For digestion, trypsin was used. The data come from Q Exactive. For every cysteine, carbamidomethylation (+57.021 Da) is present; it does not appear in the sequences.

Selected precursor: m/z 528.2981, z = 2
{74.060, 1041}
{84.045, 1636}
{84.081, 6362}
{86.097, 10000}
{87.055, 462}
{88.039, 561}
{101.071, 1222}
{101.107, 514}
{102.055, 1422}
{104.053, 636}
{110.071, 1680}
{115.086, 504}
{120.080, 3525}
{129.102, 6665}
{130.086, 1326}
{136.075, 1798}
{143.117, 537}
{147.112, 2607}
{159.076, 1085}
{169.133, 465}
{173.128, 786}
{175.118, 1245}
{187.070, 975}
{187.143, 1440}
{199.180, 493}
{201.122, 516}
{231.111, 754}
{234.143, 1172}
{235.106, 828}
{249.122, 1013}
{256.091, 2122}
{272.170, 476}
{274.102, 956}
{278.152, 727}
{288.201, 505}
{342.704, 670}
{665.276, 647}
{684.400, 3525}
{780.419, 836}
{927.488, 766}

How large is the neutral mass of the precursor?
Multiplying (m/z − 1.00728) by 2 gives a neutral mass of 1054.582 Da.

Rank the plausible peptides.
1) KFFSNVVSK	99%

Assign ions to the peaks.
84.08 = imm K-NH3 | 87.06 = imm N | 101.11 = a1 | 120.08 = imm F | 129.10 = y1-H2O | 130.09 = y1-NH3 | 147.11 = y1 | 234.14 = y2 | 780.42 = y7 | 927.49 = y8

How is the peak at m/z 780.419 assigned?
The peak at m/z 780.419 belongs to y7, i.e. the last 7 residues (FSNVVSK), charge 1+.

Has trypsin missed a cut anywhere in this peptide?
Total missed: 1 (after K1).

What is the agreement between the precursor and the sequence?
The deviation from the calculated m/z of 528.2978 is +0.5 ppm.

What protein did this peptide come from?
Bifunctional purine biosynthesis protein ATIC (ATIC, A0A671X2J0), residues 407 to 415.